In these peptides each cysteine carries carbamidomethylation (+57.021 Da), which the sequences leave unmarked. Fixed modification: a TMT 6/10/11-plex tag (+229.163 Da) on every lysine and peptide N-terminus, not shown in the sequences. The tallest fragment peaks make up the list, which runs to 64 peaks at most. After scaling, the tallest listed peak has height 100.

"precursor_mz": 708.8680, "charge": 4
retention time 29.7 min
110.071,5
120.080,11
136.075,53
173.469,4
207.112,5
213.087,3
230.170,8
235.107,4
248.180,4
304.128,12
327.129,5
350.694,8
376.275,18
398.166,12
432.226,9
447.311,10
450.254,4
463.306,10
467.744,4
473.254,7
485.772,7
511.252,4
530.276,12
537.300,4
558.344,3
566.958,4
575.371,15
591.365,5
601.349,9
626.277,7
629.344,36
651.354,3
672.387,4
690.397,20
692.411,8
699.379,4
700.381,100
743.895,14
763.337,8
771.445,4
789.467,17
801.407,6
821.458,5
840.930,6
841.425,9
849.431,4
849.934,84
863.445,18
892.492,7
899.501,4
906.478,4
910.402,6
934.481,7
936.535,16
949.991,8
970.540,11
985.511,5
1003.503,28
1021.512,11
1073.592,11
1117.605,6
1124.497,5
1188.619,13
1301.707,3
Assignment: GAN(deam)GVAYASLPDNAIDHFVDQAK
Estimated probability: 95%
Lower-ranked matches: none in contention
Mods: deamidation on N3; Chemical formula: C120[13C]8H196N30[15N]2O40; Matched intensity: 82%; Backbone bonds with an ion: 20 of 22; Precursor neutral mass: 2831.443 Da
Marked peaks: b6+ (700.381); y13++ (849.934); immonium Y (136.075); b5+ (629.344); b9-H2O+ (1003.503); y4+ (690.397); b7+ (863.445); y1+ (376.275); y5+ (789.467); y6+ (936.535); y3+ (575.371); y11++ (743.895); y8+ (1188.619); b4+ (530.276); internal-PDNA (398.166); y7+ (1073.592); immonium F (120.080); b9+ (1021.512); y2+ (447.311); y13-NH3++ (841.425); a5+ (601.349); y15++ (949.991); tag ion (230.170); internal-PDNAID (626.277); b3+ (473.254); b8+ (934.481); y13-H2O++ (840.930); y12++ (801.407); internal-PDN (327.129); immonium H (110.071); internal-AY-CO (207.112); y16++ (985.511); internal-AY (235.107); y14++ (906.478); y22+++ (849.431); y13+++ (566.958); internal-PDNAI (511.252); y7++ (537.300); y4-H2O+ (672.387); internal-PD (213.087); y3-NH3+ (558.344); y9++ (651.354); y9+ (1301.707)

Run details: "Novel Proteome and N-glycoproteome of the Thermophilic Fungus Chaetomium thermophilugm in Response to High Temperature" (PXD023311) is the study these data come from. The biological material was derived from Thermochaetoides thermophila. Experimental condition: strain: CGMCC 3.17990; material: mycelium; medium: CCM medium; time: 3 days growth; temperature: 30, 50 and 55 °C mixed in one TMT set; fraction: 14. The proteins had been digested by trypsin. Fragment spectra were generated by HCD and measured on Q Exactive Plus.